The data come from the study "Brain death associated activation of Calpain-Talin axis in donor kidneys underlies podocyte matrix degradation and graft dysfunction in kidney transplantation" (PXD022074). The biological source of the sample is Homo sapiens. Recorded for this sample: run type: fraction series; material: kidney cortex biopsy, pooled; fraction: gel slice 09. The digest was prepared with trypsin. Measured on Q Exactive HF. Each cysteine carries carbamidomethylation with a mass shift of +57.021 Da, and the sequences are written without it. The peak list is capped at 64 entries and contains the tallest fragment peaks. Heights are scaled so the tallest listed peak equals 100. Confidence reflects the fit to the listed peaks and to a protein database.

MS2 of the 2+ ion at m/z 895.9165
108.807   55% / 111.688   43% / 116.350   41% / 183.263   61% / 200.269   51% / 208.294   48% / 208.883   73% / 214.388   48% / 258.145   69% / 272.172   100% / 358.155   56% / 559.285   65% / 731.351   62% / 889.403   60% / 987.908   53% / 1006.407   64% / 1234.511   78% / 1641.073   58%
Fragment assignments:
258.145,b3
272.172,y2
559.285,y5
1234.511,y11
Candidate peptides:
- LGSVSLDLCDGDTGEPR [fairly confident]
Monoisotopic mass: 1789.8152 Da
Precursor error: +1.8 ppm
Intensity explained: 29%
Source protein: eEF1A lysine and N-terminal methyltransferase (METTL13, Q8N6R0)
Location: 265-281
Protein's organism: Homo sapiens
Precursor neutral mass: 1789.818 Da